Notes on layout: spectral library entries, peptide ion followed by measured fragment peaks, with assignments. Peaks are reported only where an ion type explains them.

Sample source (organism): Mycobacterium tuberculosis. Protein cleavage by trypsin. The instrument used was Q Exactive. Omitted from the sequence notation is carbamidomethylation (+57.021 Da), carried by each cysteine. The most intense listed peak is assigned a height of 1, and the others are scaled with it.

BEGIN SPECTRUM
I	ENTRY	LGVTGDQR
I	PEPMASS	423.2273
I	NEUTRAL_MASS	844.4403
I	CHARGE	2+
mass/charge        RelativeIntensity  annotation
143.118            0.62               a2
158.092            0.43               y1-NH3
171.113            0.38               b2
175.120            1.00               y1
303.179            0.44               y2
576.265            0.44               y5
732.373            0.37               y7
END SPECTRUM
Assignment confidence: 0.99

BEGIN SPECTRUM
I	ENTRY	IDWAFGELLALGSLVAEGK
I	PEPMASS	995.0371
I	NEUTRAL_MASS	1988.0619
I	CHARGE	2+
mass/charge        RelativeIntensity  annotation
120.082            0.18               imm(F)
129.102            0.15               y1-H2O
159.091            1.00               imm(W)
171.113            0.08               internal-LG
201.086            0.09               internal-AE
201.123            0.14               a2
204.133            0.31               y2
215.138            0.06               internal-EL-CO
219.112            0.07               internal-AF
229.119            0.15               b2
230.128            0.07               internal-WA-CO
243.135            0.08               internal-EL
258.120            0.17               internal-WA
298.214            0.06               internal-LLA
302.112            0.17               internal-DW
315.169            0.14               y3-H2O
333.176            0.13               y3
334.137            0.10               internal-FGE
404.213            0.43               y4
415.197            0.35               b3
428.257            0.06               y9-H2O++
458.241            0.08               a4
486.228            0.26               b4
503.280            0.20               y5
616.367            0.10               y6
633.300            0.11               b5
703.389            0.10               y7
760.414            0.47               y8
819.369            0.13               b7
873.506            0.28               y9
932.454            0.09               b8
944.535            0.38               y10
1057.634           0.27               y11
1170.720           0.09               y12
1356.758           0.23               y14
1503.814           0.16               y15
END SPECTRUM
Assignment confidence: 0.99